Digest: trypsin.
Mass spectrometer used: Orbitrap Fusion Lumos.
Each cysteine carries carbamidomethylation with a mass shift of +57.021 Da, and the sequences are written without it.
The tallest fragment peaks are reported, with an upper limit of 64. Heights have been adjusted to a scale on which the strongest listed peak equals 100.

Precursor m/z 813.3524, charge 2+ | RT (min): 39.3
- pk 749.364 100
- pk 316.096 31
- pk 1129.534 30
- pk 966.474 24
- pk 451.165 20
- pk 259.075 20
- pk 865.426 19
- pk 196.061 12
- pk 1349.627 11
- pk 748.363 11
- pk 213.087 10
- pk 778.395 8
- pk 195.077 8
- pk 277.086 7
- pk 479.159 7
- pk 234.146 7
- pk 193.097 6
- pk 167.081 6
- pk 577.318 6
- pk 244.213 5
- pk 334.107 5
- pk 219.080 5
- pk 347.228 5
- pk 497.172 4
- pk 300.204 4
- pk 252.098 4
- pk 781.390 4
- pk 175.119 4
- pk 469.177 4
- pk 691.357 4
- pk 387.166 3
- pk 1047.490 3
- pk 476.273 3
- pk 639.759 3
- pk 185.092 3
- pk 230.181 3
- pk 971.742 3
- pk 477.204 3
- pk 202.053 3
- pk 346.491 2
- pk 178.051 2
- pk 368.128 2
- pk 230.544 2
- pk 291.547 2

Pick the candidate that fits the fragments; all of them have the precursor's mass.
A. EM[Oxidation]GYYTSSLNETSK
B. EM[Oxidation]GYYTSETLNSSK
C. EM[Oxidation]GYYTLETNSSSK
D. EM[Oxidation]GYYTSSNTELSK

Choose D, EM[Oxidation]GYYTSSNTELSK. b and y ions matched to peaks: 10 for A, 9 for B, 8 for C and 13 for D.

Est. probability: 99%
Ions assigned: {"234.146": "y(2)", "347.228": "y(3)", "476.273": "y(4)", "577.318": "y(5)", "691.357": "y(6)", "778.395": "y(7)", "865.426": "y(8)", "966.474": "y(9)", "1129.534": "y(10)", "1349.627": "y(12)", "277.086": "b(2)", "334.107": "b(3)", "497.172": "b(4)", "213.087": "b(2)-CH4SO", "259.075": "b(2)-H2O", "316.096": "b(3)-H2O", "479.159": "b(4)-H2O", "469.177": "a(4)", "368.128": "M[Oxidation]GY internal"}